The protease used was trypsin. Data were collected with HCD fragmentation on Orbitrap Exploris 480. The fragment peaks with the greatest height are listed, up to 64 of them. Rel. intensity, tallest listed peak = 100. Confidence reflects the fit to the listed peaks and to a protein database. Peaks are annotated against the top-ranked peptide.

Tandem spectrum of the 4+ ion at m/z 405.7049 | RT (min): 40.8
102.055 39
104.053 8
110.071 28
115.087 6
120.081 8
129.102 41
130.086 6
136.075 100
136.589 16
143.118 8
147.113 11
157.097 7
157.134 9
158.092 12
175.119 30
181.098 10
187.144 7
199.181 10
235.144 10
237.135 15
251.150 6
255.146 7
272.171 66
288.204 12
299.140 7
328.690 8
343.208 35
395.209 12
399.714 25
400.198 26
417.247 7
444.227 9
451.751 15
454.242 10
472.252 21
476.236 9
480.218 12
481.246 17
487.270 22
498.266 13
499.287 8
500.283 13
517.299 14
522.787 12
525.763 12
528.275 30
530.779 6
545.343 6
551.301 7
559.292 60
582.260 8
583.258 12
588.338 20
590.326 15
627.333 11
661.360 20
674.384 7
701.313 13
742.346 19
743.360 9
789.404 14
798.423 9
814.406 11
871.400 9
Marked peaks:
ion	m/z
y1	175.119
y3	417.247
y4	545.343
y5	674.384
y6	789.404
y6++	395.209
y7++	451.751
y8++	487.270
y9++	522.787
y1-NH3	158.092
y5-H2O++	328.690
immonium E	102.055
Shortlist:
- C[Carbamidomethyl]KSEAAALDEKLER: 0.90
Formula: C66H114N20O25S | Error: -4.9 ppm | From protein: V-type ATP synthase subunit D (DW712_18230, A0A139LAP1) | Position in protein: 43-56 | Taxon: Bacteroides intestinalis | Measured neutral mass: 1618.790 Da | Order taken from the database: C1-A5, L12-E13
Looks chimeric with: YVHIGGDEAPR/3 at m/z 405.20, with y2 272.171, y3 343.208, b3 400.198, y4 472.252, y8 814.406, b8 871.400